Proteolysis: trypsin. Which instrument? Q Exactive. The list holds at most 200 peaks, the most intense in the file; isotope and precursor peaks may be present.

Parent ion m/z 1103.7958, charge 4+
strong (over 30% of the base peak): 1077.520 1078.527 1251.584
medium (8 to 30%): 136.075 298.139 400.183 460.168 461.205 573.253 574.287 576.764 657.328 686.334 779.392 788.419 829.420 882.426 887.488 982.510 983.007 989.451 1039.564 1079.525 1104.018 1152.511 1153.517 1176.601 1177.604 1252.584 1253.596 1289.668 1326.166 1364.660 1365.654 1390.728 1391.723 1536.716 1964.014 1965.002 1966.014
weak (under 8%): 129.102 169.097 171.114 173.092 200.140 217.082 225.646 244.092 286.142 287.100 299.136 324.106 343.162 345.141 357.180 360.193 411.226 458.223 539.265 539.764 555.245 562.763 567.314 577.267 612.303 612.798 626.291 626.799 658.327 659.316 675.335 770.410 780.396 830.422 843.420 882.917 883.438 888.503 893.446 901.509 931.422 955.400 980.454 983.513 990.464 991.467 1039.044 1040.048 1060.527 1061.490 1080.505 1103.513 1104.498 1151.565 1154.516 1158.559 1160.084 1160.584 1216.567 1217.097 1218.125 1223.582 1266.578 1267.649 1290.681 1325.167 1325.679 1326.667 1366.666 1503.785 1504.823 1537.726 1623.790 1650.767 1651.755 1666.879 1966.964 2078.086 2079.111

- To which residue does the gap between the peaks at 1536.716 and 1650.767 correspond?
  Taking the difference yields 114.051, in agreement with asparagine (N), residue mass 114.043.

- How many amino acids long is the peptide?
  39 residues.

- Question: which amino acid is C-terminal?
  The residue is lysine (K).

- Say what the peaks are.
  y1-H2O 129.102, immonium Y 136.075, internal-PA 169.097, internal-GL 171.114, b2 173.092, internal-DT 217.082, internal-DQ 244.092, internal-LGD 286.142, internal-GDN 287.100, internal-PAE 298.139, internal-PSN 299.136, internal-DNI 343.162, internal-TDQ 345.141, b4-H2O 357.180, internal-LGDN 400.183, internal-IPAE 411.226, internal-TDQI 458.223, internal-DTDQ 460.168, internal-PAEY 461.205, y9++ 539.265, y9++ M+1 539.764, y4 567.314, internal-PAEYL 574.287, b10++ 576.764, b10++ M+1 577.267, b11++ 626.291, b6 659.316, internal-PAEYLT 675.335, y6 779.392, y6 M+1 780.396, b8 829.420, b8 M+1 830.422, b16++ 882.426, y7 893.446, b17-NH3++ 931.422, y8 980.454, y17++ 982.510, y17++ M+1 983.007, y17++ M+2 983.513, b9 989.451, y18++ 1039.044, y9 1077.520, y9 M+1 1078.527, y9 M+2 1079.525, b10 1152.511, b10 M+1 1153.517, b10 M+2 1154.516, y10-H2O 1158.559, y10 1176.601, y10 M+1 1177.604, b22-NH3++ 1216.567, a11 1223.582, b11 1251.584, b11 M+1 1252.584, b11 M+2 1253.596, y22++ 1267.649, y11 1289.668, y11 M+1 1290.681, y23++ 1325.167, y23++ M+1 1325.679, b12 1364.660, b12 M+1 1365.654, b12 M+2 1366.666, y12 1390.728, y12 M+1 1391.723, y13 1503.785, b14 1536.716, b14 M+1 1537.726, b15 1650.767, y14 1666.879, y17 1964.014, y17 M+1 1965.002, y17 M+2 1966.014

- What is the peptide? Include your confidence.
  1) TATTFHGLC[Carbamidomethyl]YVLGDNIDTDQIIPAEYLTLVPSNPDEYKK | 99%

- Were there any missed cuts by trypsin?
  Count: 1. Location: after K38.